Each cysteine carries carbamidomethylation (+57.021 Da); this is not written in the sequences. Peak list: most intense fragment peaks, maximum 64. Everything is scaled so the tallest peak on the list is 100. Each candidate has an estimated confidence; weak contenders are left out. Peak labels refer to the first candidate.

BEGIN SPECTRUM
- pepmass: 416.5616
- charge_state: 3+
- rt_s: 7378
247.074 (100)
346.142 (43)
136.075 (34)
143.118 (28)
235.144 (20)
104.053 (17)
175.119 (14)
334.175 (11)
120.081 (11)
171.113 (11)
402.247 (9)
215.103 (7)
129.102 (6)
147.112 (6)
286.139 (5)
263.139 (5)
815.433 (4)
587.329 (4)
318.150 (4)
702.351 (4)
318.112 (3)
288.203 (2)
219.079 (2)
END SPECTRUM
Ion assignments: 175.119 (y1+), 288.203 (y2+), 402.247 (y3+), 587.329 (y5+), 702.351 (y6+), 815.433 (y7+), 171.113 (b2+), 334.175 (b3+), 143.118 (a2+), 286.139 (internal LDG), 136.075 (immonium Y)
Interpretation: AVYVLDGQNLR [99%]
Calculated monoisotopic mass: 1246.6670 Da | Error: -3.2 ppm | Intensity explained: 36% | Protein: Sulfate adenylyltransferase subunit 1 (cysNC, Q88NA8) | Measured neutral mass: 1246.663 Da | Residues the ladder does not order: A1-V2, G7-Q8

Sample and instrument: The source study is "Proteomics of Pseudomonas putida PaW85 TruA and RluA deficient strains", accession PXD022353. Species: Pseudomonas putida KT2440. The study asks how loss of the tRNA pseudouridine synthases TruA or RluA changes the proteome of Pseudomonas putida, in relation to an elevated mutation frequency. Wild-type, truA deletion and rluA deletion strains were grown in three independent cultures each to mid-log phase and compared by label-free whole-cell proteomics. Experimental condition: strain: PaW85 (KT2440 isogenic); material: whole cells; genotype: truA deletion; medium: M9 glucose + casamino acids; time: mid-log phase. Peptides were produced with trypsin as the protease. Data acquired on LTQ Orbitrap XL.